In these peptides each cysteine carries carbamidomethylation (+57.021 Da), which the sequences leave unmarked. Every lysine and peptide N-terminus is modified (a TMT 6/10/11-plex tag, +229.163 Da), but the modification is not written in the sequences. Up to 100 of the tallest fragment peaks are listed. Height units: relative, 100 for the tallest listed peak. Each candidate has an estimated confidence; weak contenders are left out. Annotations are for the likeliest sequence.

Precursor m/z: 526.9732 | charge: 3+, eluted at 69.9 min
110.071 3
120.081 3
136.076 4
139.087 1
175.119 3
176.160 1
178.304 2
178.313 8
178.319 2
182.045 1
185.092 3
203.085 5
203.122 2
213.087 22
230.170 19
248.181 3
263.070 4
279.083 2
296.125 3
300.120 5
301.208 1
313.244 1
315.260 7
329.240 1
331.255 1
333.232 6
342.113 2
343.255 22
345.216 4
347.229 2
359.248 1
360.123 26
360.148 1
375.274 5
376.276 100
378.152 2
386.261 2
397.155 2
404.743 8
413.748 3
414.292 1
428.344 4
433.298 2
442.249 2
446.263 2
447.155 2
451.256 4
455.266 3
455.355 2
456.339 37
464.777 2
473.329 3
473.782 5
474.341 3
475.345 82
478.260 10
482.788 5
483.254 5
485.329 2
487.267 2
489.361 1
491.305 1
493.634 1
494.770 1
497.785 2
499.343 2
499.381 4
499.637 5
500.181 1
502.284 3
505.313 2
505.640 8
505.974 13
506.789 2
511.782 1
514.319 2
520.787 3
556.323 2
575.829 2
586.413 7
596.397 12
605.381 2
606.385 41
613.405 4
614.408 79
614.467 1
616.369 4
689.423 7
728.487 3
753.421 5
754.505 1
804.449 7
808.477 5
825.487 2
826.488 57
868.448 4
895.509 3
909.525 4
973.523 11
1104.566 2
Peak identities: 376.276 = y1 +K; 475.345 = y2 +V; 606.385 = y3 +M; 753.421 = y4 +M[Oxidation]; 868.448 = y5 +D; 483.254 = y6++ +P; 343.255 = b1 +L; 456.339 = b2 +I; 614.408 = b4 +AS; 826.488 = b6 +PD; 973.523 = b7 +M[Oxidation]; 1104.566 = b8 +M; 359.248 = y1-NH3; 689.423 = y4-CH4SO; 804.449 = y5-CH4SO; 451.256 = y6-CH4SO++; 596.397 = b4-H2O; 808.477 = b6-H2O; 909.525 = b7-CH4SO; 315.260 = a1; 428.344 = a2; 499.381 = a3; 586.413 = a4; 505.640 = precursor-CH4SO+++; 185.092 = int(SP); 213.087 = int(PD); 263.070 = int(DM[Oxidation]); 279.083 = int(M[Oxidation]M); 300.120 = int(SPD); 360.123 = int(PDM[Oxidation]); 378.152 = int(M[Oxidation]MV); 447.155 = int(SPDM[Oxidation]); 230.170 = intact tag; 505.974 = precursor-CH4SO+++ iso1
Putative peptide: LIASPDM[Oxidation]MVK [99%]
PTMs: oxidation on M7
Chemical formula: C64[13C]8H125N13[15N]2O19S2
Monoisotopic mass: 1577.8927 Da
Error: +3.2 ppm
Bonds covered: 8 of 9
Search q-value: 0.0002
Precursor neutral mass: 1577.898 Da
Order taken from the database: A3-S4

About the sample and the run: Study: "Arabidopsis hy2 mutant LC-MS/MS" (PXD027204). organism=Arabidopsis thaliana. Sample conditions: strain: Col-4; material: seedlings; genotype: wild type; medium: half-strength Murashige and Skoog, 1% sucrose, agar; fraction: 5. Digestion protease: trypsin. Acquisition details: instrument Orbitrap Fusion Lumos, fragmentation HCD.